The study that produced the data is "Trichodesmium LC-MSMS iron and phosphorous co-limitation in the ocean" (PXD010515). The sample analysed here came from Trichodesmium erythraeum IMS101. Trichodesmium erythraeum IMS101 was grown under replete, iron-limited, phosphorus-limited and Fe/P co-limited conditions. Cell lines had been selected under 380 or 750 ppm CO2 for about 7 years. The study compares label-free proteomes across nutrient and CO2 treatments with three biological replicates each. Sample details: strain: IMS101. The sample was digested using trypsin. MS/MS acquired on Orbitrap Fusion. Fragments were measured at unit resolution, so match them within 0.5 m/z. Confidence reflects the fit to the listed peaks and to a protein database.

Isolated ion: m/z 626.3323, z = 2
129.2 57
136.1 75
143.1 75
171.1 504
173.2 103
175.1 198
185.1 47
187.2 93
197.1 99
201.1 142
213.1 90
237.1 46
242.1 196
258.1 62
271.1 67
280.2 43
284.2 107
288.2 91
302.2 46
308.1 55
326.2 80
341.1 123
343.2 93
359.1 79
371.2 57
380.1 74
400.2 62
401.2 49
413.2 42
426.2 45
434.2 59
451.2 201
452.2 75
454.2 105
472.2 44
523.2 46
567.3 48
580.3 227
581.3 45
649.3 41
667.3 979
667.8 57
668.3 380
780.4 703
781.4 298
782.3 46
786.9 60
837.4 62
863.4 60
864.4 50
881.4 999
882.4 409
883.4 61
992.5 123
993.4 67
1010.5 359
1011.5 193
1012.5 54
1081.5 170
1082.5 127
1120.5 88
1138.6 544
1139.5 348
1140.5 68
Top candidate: LGAETISEYLR
Estimated confidence: very strong
Modifications: none; Calculated monoisotopic mass: 1250.6507 Da; Error: -0.5 ppm; Bond coverage: 10 of 10; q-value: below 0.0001; Protein: Aconitate hydratase B (Tery_0664, Q118H1)
Matched peaks: 136.1: imm. Y | 143.1: a2 | 171.1: b2 | 175.1: y1 | 242.1: b3 | 271.1: y2-17 | 288.2: y2 | 343.2: a4 | 371.2: b4 | 434.2: y3-17 | 451.2: y3 | 452.2: y3+i | 454.2: b5-18 | 472.2: b5 | 567.3: b6-18 | 580.3: y4 | 581.3: y4+i | 649.3: y5-18 | 667.3: y5 | 780.4: y6 | 781.4: y6+i | 863.4: y7-18 | 881.4: y7 | 882.4: y7+i | 992.5: y8-18 | 1010.5: y8 | 1011.5: y8+i | 1081.5: y9 | 1082.5: y9+i | 1120.5: y10-18 | 1138.6: y10 | 1139.5: y10+i